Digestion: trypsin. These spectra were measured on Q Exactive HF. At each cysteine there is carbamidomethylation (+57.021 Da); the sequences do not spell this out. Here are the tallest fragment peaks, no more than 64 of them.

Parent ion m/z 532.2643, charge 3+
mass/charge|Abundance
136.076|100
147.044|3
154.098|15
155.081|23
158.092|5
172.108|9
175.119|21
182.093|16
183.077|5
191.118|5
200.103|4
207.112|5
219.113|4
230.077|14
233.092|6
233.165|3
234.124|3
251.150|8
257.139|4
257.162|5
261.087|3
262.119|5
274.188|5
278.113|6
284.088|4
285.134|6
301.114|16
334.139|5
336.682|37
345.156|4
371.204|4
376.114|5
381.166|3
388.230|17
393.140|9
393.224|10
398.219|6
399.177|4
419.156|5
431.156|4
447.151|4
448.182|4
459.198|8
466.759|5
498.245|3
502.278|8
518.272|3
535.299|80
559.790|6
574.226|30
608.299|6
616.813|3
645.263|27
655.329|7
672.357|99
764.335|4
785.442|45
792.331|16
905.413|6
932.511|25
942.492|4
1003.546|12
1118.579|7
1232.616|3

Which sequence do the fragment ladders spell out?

The precursor ion at m/z 532.2643 carries charge 3+, so its neutral mass is 1593.771 Da.

y series, read from the C-terminus, starting from water plus a proton (19.018):
y1 175.119: +156.101 = R
y2 274.188: +99.069 = V
y3 388.230: +114.042 = N
y4 535.299: +147.069 = F
y5 672.357: +137.058 = H
y6 785.442: +113.085 = L/I
y7 932.511: +147.069 = F
y8 1003.546: +71.035 = A
y9 1118.579: +115.033 = D
y10 1232.616: +114.037 = N
Delta mass, final y ion to intact peptide (MH+): 362.16 = an unread stretch

From these steps alone: [gap 362.16]NDAFLHFNVR. I and L are not distinguished.

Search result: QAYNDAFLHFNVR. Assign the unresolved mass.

The gap of 362.16 is QAY, calculated 362.159.
Its calculated mass is 1593.769 Da, and the precursor gives 1593.771.

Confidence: 0.99
Ion assignments: 136.076 [imm Y], 158.092 [y1-17], 172.108 [a2], 175.119 [y1], 182.093 [b2-18], 183.077 [b2-17], 191.118 [internal AF-28], 200.103 [b2], 219.113 [internal AF], 230.077 [internal ND], 234.124 [internal FN-28], 251.150 [internal LH], 257.139 [internal HF-28], 257.162 [y2-17], 262.119 [internal FN], 274.188 [y2], 278.113 [internal YN], 285.134 [internal HF], 301.114 [internal NDA], 334.139 [internal DAF], 336.682 [y5^2], 345.156 [b3-18], 371.204 [y3-17], 388.230 [y3], 393.140 [internal YND], 393.224 [y6^2], 398.219 [internal FLH], 399.177 [internal HFN], 448.182 [internal NDAF], 459.198 [b4-18], 466.759 [y7^2], 498.245 [internal HFNV], 502.278 [y8^2], 518.272 [y4-17], 535.299 [y4], 559.790 [y9^2], 574.226 [b5-18], 608.299 [y10-17^2], 616.813 [y10^2], 645.263 [b6-18], 655.329 [y5-17], 672.357 [y5], 785.442 [y6], 792.331 [b7-18], 905.413 [b8-18], 932.511 [y7], 1003.546 [y8], 1118.579 [y9], 1232.616 [y10]